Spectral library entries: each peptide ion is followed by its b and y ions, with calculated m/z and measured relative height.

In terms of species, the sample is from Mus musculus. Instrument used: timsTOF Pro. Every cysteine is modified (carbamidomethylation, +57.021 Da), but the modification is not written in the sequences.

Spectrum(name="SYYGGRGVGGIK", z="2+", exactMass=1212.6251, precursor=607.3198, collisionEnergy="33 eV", mz_array=[1067.527, 963.537, 954.443, 897.421, 840.400, 800.474, 743.452, 741.331, 686.431, 684.310, 530.330, 473.308, 414.166, 374.240], intensity_array=[8, 59, 92, 48, 59, 100, 58, 21, 31, 25, 25, 85, 50, 16], annotation=["b11", "y10", "b10", "b9", "b8", "y9", "y8", "b7", "y7", "b6", "y6", "y5", "b3", "y4"])

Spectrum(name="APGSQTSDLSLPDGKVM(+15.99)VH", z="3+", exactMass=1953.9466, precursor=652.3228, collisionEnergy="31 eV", mz_array=[1098.561, 1057.516, 1011.529, 944.432, 942.462, 900.446, 898.445, 893.936, 865.425, 857.400, 821.909, 801.392, 757.880, 744.316, 686.365, 663.840, 629.289, 606.326, 549.784, 542.257, 501.249, 449.726, 441.209, 402.181, 343.686, 313.151], intensity_array=[15, 18, 13, 18, 20, 14, 100, 31, 25, 40, 5, 39, 27, 28, 29, 25, 20, 29, 33, 19, 21, 80, 15, 44, 33, 11], annotation=["y10", "b11", "y9", "b10", "y18 2+", "b18 2+", "y8", "y17 2+", "y16 2+", "b9", "y15 2+", "y7", "y14 2+", "b8", "y6", "y12 2+", "b7", "y11 2+", "y10 2+", "b6", "y4", "y8 2+", "b5", "y3", "y6 2+", "b4"])

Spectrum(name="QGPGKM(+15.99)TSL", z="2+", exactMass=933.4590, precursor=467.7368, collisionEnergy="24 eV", mz_array=[806.408, 803.372, 749.386, 716.340, 652.333, 615.292, 595.312, 468.257, 467.217, 340.162, 320.182], intensity_array=[71, 17, 100, 26, 38, 25, 29, 47, 29, 16, 17], annotation=["y8", "b8", "y7", "b7", "y6", "b6", "y5", "b5", "y4", "b4", "y3"])

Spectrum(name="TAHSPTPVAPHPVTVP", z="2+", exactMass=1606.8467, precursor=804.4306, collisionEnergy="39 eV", mz_array=[1096.553, 1013.578, 862.442, 817.457, 791.405, 746.420, 649.367, 595.283, 512.308, 397.183, 310.151], intensity_array=[34, 28, 72, 16, 45, 41, 31, 56, 35, 100, 52], annotation=["b11", "y10", "b9", "y8", "b8", "y7", "y6", "b6", "y5", "b4", "b3"])

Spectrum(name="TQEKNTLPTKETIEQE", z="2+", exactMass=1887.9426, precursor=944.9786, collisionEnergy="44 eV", mz_array=[1074.531, 1013.526, 977.479, 912.479, 876.431, 815.426, 748.336, 702.342, 619.293, 601.294, 518.246, 487.251, 405.162, 359.156], intensity_array=[53, 29, 32, 42, 50, 96, 43, 100, 67, 41, 52, 64, 46, 42], annotation=["y9", "b9", "y8", "b8", "y7", "b7", "y6", "b6", "y5", "b5", "y4", "b4", "y3", "b3"])

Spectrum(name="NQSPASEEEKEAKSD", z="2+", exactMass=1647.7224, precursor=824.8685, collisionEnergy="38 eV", mz_array=[972.391, 935.432, 806.389, 677.346, 549.251, 427.194, 420.209, 349.172, 330.141], intensity_array=[44, 100, 27, 41, 99, 59, 76, 23, 66], annotation=["b9", "y8", "y7", "y6", "y5", "b4", "y4", "y3", "b3"])

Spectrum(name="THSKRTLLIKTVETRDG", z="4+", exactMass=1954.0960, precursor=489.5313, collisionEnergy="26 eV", mz_array=[1050.642, 937.558, 905.469, 824.474, 777.374, 689.930, 676.326, 589.872, 577.258, 566.322, 525.825, 469.283, 453.238, 448.215, 338.667], intensity_array=[23, 17, 20, 12, 43, 18, 31, 29, 100, 29, 44, 23, 29, 26, 28], annotation=["b9", "b8", "y8", "b7", "y7", "b12 2+", "y6", "b10 2+", "y5", "y10 2+", "b9 2+", "b8 2+", "y8 2+", "y4", "y6 2+"])

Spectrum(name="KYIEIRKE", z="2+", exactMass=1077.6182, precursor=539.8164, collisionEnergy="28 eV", mz_array=[950.531, 803.477, 787.467, 674.383, 647.376, 545.341, 534.292, 432.257, 405.250], intensity_array=[69, 27, 100, 83, 23, 61, 24, 87, 34], annotation=["y7", "b6", "y6", "y5", "b5", "y4", "b4", "y3", "b3"])

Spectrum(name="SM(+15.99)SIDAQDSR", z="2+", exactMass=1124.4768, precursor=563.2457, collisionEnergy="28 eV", mz_array=[891.417, 864.340, 804.385, 749.313, 691.301, 576.274, 550.218, 505.237, 435.191, 322.107], intensity_array=[57, 9, 54, 8, 100, 52, 53, 39, 46, 51], annotation=["y8", "b8", "y7", "b7", "y6", "y5", "b5", "y4", "b4", "b3"])